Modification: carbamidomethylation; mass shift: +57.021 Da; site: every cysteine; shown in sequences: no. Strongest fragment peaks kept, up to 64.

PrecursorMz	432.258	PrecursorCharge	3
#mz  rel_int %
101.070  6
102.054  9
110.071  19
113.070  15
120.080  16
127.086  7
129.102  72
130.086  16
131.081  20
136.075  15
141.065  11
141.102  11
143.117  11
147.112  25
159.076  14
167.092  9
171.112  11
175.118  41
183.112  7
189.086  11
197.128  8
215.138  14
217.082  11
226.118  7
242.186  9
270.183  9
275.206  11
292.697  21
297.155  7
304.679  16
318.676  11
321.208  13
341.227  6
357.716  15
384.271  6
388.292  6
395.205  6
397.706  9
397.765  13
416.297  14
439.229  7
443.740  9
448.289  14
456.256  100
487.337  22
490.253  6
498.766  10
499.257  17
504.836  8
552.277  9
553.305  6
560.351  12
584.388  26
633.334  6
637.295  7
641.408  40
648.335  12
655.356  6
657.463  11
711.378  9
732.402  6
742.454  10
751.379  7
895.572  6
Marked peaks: 175.118 = y_1 +R, 416.297 = y_3 +LK, 487.337 = y_4 +A, 584.388 = y_5 +P, 292.697 = y_5^2+, 641.408 = y_6 +G, 321.208 = y_6^2+, 742.454 = y_7 +T, 341.227 = b_3 +RLA, 456.256 = b_4 +D, 553.305 = b_5 +P, 711.378 = b_7 +TG, 127.086 = b_2-NH3^2+, 439.229 = b_4-NH3, 318.676 = b_6-H2O^2+, 226.118 = internal GPA
Peptide: RLADPTGPALKR
Confidence: 99%
Elemental formula: C56H99N19O16
Intensity explained: 37%
Bond coverage: 8 of 11
Protein match: Septin-9 (Septin9, Q80UG5)
Location: 18-29
Species: Mus musculus
Precursor neutral mass: 1293.752 Da
Order not shown by the fragments: R1-A3, L10-K11

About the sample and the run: The material is from Mus musculus. The sample: material: keratinocytes; genotype: Cre-inducible TurboID-MAP3K1 transgenic. The peptides result from digestion with trypsin. Precursors were fragmented using HCD; instrument: Orbitrap Eclipse.